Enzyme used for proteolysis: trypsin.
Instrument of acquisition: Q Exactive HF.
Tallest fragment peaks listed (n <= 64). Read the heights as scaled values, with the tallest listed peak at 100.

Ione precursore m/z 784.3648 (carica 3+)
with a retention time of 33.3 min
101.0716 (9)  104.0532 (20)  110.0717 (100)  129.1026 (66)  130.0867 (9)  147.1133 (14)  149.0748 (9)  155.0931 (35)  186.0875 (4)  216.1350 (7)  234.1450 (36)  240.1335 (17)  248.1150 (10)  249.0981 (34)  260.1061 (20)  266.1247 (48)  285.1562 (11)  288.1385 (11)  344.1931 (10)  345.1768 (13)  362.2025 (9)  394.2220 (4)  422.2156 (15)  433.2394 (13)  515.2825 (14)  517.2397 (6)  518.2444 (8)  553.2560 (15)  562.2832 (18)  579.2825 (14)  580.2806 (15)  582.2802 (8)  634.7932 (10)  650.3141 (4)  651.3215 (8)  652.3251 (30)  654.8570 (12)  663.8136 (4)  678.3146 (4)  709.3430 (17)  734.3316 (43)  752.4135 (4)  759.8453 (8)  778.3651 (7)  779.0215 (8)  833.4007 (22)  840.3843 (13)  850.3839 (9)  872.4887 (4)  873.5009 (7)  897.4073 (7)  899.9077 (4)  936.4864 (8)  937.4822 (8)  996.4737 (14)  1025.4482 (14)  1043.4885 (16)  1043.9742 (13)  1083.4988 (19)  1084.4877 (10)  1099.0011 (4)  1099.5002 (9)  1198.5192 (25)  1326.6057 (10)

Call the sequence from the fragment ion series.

The precursor sits at m/z 784.3648 with charge 3+, so the neutral mass is 2350.073 Da.

y series, reading in from the C-terminus, initial value water plus a proton (19.018):
y1 147.1133: +128.0955 = K
y2 234.1450: +87.0317 = S
y3 362.2025: +128.0575 = Q
y4 433.2394: +71.0369 = A
y5 562.2832: +129.0438 = E
y7 734.3316: +172.0484 = tentatively D + G, order unknown
y8 833.4007: +99.0691 = V
y9 996.4737: +163.0730 = Y
y10 1083.4988: +87.0251 = S
y11 1198.5192: +115.0204 = D
y12 1326.6057: +128.0865 = K
End of the y ladder to MH+: 1024.47 = a gap, left open

Reading from the N-terminal end, the b series starts at a proton (1.007):
b2 266.1247: +265.1174 = tentatively H + Q, order unknown
b? 422.2156: +156.0909 = tentatively R, or G + V, order unknown
b? 553.2560: +131.0404 = M
b? 652.3251: +99.0691 = V
b? 709.3430: +57.0179 = G
b? 840.3843: +131.0413 = M
b? 897.4073: +57.0230 = G

b 897.4073 plus y 1326.6057 differs from the neutral mass plus two protons by 128.07 = Q

What the steps support is [265.1174][156.0909]MVGMGQKDSYV[172.0484]EAQSK; they leave the rest open.

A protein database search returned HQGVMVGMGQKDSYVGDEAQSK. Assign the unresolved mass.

HQ weighs 265.117, for the gap of 265.1174.
GV weighs 156.090, for the gap of 156.0909.
GD weighs 172.048, for the gap of 172.0484.
The peptide's calculated mass is 2350.068 Da.

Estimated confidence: very high
Peak labels:
mz,ion
101.0716,immonium Q
104.0532,immonium M
110.0717,immonium H
129.1026,y1-H2O
130.0867,y1-NH3
147.1133,y1
186.0875,internal QG
216.1350,y2-H2O
234.1450,y2
248.1150,b2-H2O
249.0981,b2-NH3
266.1247,b2
285.1562,internal QGV
288.1385,internal GVM
344.1931,y3-H2O
345.1768,y3-NH3
362.2025,y3
394.2220,a4
422.2156,b4
433.2394,y4
553.2560,b5
562.2832,y5
634.7932,b12^2
652.3251,b6
663.8136,y12^2
678.3146,b13^2
709.3430,b7
734.3316,y7
759.8453,b14^2
778.3651,precursor-H2O^3
833.4007,y8
840.3843,b8
850.3839,y16^2
897.4073,b9
899.9077,y17^2
996.4737,y9
1043.4885,y20^2
1083.4988,y10
1099.0011,y21-NH3^2
1099.5002,y21-NH3^2 M+1
1198.5192,y11
1326.6057,y12